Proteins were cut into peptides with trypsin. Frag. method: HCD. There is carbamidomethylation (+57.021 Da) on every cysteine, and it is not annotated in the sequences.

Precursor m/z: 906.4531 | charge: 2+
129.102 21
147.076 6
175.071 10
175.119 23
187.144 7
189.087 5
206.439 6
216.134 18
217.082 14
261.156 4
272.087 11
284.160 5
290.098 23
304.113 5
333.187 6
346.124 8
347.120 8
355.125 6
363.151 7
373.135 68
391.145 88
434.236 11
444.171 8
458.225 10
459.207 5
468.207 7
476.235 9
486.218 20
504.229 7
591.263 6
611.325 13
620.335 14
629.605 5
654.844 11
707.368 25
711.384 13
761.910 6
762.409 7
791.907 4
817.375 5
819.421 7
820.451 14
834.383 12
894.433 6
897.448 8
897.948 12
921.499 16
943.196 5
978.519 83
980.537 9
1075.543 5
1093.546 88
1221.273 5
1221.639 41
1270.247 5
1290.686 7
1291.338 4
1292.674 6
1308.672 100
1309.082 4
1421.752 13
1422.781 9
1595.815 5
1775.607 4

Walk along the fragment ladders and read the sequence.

Precursor at m/z 906.4531 and 2+, hence neutral mass 1810.892 Da.

Beginning at water plus a proton (19.018), read the y ions from the C-terminus:
y1 175.119: +156.101 = R
y3 333.187: +158.068 = possibly A + S, or G + T (order not shown)
y4 434.236: +101.049 = T
y ion 620.335: +186.099 = possibly W, or S + V (order not shown)
y ion 707.368: +87.033 = S
y ion 820.451: +113.083 = L/I
y ion 921.499: +101.048 = T
y ion 978.519: +57.020 = G
y ion 1093.546: +115.027 = perhaps D
y ion 1221.639: +128.093 = K
y ion 1308.672: +87.033 = S
y ion 1421.752: +113.080 = L/I
From the final y ion to the whole peptide (MH+): 390.15 = an unread stretch

b series (read from the N-terminus; start 1.007, a proton):
b2 175.071: +174.064 = perhaps S + S
b3 290.098: +115.027 = D
b4 391.145: +101.047 = T
b5 504.229: +113.084 = L/I
b6 591.263: +87.034 = S
b8 834.383: +243.120 = possibly D + K, or G + W, or R + S (order not shown)

Putting the steps together: <gap 174.064>DTLSK<gap 115.027>GTLS<gap 186.099>T<gap 158.068>R. This is not a full sequence. Any L could be I.

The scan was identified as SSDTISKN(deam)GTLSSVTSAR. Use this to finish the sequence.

- SS: calculated 174.064, observed 174.064
- N(deam): calculated 115.027, observed 115.027
- SV: calculated 186.100, observed 186.099
- SA: calculated 158.069, observed 158.068
The whole peptide comes to 1810.891 Da, against 1810.892 measured.

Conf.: near certain
Marked peaks: 147.076 = a2; 175.071 = b2; 175.119 = y1; 189.087 = int. TS; 216.134 = int. SK; 217.082 = int. DT; 272.087 = b3-H2O; 290.098 = b3; 304.113 = int. SDT; 333.187 = y3; 363.151 = a4; 373.135 = b4-H2O; 391.145 = b4; 434.236 = y4; 476.235 = a5; 486.218 = b5-H2O; 504.229 = b5; 591.263 = b6; 611.325 = y12²⁺; 620.335 = y6; 654.844 = y13²⁺; 707.368 = y7; 711.384 = y14²⁺; 761.910 = y15²⁺; 762.409 = y15²⁺ M+1; 819.421 = y16²⁺; 820.451 = y8; 834.383 = b8; 897.448 = precursor-H2O²⁺; 897.948 = precursor-H2O²⁺ M+1; 921.499 = y9; 978.519 = y10; 1075.543 = y11-H2O; 1093.546 = y11; 1221.639 = y12; 1308.672 = y13; 1421.752 = y14